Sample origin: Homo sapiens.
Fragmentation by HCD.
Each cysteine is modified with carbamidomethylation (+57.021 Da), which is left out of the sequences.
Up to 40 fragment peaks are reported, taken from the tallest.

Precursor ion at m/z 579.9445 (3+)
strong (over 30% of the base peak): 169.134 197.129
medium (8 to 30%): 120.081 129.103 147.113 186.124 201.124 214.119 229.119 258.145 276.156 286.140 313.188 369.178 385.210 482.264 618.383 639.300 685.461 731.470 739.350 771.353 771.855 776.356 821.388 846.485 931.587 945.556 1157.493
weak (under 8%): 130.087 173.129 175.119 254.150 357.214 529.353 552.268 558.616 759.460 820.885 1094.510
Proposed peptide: PVGDIVSFM[Oxidation]HSFEEK
Reliability: secure, 99%
Molecular formula: C78H116N18O25S
Source protein: FAS-associated factor 2 (FAF2, Q96CS3)
Order taken from the database: S7-M9, F12-E13
Matched peaks:
m/z 120.08: imm F
m/z 129.10: y(1)-H2O
m/z 130.09: y(1)-NH3
m/z 147.11: y(1)
m/z 169.13: a(2)
m/z 197.13: b(2)
m/z 201.12: internal DI-CO
m/z 229.12: internal DI
m/z 254.15: b(3)
m/z 258.15: y(2)-H2O
m/z 276.16: y(2)
m/z 286.14: internal GDI
m/z 369.18: b(4)
m/z 385.21: internal VGDI
m/z 482.26: b(5)
m/z 552.27: y(4)
m/z 558.62: p-CH4SO^3+
m/z 639.30: y(5)
m/z 739.35: y(13)-CH4SO^2+
m/z 771.35: y(13)^2+
m/z 771.86: y(13)^2+ isotope
m/z 776.36: y(6)
m/z 820.89: y(14)^2+
m/z 821.39: y(14)^2+ isotope
m/z 1157.49: y(9)